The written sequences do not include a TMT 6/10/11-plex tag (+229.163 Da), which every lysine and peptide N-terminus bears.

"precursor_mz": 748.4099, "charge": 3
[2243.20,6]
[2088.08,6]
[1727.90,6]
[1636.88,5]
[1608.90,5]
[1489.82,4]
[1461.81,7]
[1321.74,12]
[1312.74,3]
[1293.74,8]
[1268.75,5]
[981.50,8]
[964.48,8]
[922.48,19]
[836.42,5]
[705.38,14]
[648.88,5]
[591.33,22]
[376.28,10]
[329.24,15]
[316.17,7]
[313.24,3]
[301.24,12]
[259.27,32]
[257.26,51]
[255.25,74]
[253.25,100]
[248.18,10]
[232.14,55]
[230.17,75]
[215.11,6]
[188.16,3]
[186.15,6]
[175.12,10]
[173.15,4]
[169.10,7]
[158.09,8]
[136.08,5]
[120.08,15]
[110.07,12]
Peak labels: 120.08 = imm F | 158.09 = y1-17 | 175.12 = y1 | 215.11 = y2-17 | 230.17 = intact tag | 232.14 = y2 | 301.24 = a1 | 316.17 = int PAF | 329.24 = b1 | 591.33 = b3 | 705.38 = b4 | 836.42 = b5 | 922.48 = y8 | 964.48 = b6 | 1293.74 = a7 | 1321.74 = b7 | 1489.82 = b9 | 1608.90 = a10 | 1636.88 = b10 | 2243.20 = precursor
Best candidate: VFDNMQKPAFIFDGR [99%]
Mods: only the fixed ones; Calculated mass: 2242.1974 Da; Bond coverage: 10 of 14; Stretches of unproven order: F2-D3, P8-A9, I11-D13

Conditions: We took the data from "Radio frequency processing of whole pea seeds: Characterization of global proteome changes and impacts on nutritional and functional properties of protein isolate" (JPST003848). In terms of species, the sample is from Lathyrus oleraceus subsp. oleraceus. The enzyme used for digestion was trypsin. Instrument of acquisition: Q Exactive.